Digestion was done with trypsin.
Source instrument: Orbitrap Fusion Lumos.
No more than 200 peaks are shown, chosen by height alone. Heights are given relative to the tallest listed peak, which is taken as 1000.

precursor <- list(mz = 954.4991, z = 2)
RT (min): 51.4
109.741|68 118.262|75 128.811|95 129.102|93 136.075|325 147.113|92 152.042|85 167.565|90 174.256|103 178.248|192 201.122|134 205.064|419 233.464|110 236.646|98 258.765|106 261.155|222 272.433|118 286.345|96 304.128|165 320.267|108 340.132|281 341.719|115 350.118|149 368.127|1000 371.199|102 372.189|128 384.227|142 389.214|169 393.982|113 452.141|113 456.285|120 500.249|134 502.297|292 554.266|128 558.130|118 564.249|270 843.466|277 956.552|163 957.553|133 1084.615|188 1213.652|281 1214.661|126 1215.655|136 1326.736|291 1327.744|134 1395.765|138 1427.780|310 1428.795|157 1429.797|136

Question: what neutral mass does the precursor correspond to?
Taking the proton mass 1.00728 off the m/z and then multiplying by 2 gives 1906.984 Da.

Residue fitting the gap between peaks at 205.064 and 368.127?
The observed gap, 163.063, agrees with the residue mass of tyrosine (Y), 163.063.

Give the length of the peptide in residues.
A total of 16 residues.

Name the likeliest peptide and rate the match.
1) M[Oxidation]GYLTIEQINNILQNK | 0.99

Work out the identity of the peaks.
y1-18: 129.10
Y immonium: 136.08
y1: 147.11
b2: 205.06
y2: 261.16
b3-64: 304.13
a3: 340.13
b3-18: 350.12
b3: 368.13
y3-17: 372.19
y3: 389.21
y4: 502.30
b5-18: 564.25
y7: 843.47
y8: 956.55
y8 13C: 957.55
y9: 1084.62
y10: 1213.65
y10 13C: 1214.66
y10 13C2: 1215.66
y11: 1326.74
y11 13C: 1327.74
y12: 1427.78
y12 13C: 1428.80
y12 13C2: 1429.80

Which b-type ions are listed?
b2 and b3.

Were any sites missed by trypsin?
No, none.

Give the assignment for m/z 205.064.
m/z 205.064 corresponds to b2, i.e. the first 2 residues (MG), charge 1+.

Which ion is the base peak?
The signal at m/z 368.127 is annotated b3: the first 3 residues (MGY), charge 1+.